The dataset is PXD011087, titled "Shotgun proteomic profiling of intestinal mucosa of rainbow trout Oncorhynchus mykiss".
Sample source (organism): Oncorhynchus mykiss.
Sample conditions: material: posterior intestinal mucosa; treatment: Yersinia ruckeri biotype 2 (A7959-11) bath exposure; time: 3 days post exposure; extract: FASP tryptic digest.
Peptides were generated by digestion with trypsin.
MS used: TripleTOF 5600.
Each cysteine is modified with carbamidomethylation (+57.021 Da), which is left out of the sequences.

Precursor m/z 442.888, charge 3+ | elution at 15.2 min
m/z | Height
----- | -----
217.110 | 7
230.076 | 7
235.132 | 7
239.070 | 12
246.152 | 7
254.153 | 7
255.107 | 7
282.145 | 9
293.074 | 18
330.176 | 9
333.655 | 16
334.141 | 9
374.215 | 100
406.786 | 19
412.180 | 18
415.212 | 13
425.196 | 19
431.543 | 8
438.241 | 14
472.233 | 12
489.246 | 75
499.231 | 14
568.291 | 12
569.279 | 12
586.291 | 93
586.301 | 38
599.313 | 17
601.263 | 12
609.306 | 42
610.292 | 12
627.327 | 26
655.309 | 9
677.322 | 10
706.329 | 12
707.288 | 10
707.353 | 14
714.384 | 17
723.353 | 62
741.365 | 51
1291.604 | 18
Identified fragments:
246.152  y2
374.215  y3
489.246  y4
586.291  y5
599.313  y11^2
627.327  b6
741.365  b7
568.291  y5-18
282.145  b3-18
438.241  b4-18
609.306  b6-18
610.292  b6-17
723.353  b7-18
412.180  PDQA internal
Putative peptide: EGIRGNNPDQAR
ID confidence: firm
Modifications: none
Formula: C52H87N21O20
Explained intensity: 61%
Bond coverage: 6 of 11
Order taken from the database: G2-N6, A11-R12